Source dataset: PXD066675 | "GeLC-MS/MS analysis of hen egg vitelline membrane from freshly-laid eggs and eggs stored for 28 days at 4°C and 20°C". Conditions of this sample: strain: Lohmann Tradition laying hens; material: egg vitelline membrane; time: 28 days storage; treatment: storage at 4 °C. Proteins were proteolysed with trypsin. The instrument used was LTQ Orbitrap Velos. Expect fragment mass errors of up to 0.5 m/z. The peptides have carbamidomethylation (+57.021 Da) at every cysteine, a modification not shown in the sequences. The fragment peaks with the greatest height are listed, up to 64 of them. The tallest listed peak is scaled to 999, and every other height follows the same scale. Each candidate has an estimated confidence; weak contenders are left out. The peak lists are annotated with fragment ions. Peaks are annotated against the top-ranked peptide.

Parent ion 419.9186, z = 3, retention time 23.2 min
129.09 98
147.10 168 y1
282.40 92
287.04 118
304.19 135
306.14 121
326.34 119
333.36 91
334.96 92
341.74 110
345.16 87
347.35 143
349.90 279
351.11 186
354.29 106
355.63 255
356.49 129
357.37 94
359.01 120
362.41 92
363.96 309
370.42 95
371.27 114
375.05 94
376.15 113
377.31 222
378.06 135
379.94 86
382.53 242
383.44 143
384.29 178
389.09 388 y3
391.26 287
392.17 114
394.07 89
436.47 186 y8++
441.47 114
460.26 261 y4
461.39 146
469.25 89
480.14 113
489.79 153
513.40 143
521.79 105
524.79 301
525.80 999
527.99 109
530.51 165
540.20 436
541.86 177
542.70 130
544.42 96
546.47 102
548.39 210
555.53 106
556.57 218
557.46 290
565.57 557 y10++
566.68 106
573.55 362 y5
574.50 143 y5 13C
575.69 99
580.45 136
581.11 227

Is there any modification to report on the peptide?
No reportable modification.

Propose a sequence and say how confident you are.
KEEAVKLALEK, probability 99%

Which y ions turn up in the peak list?
y1, y3, y4, y5, y8 and y10.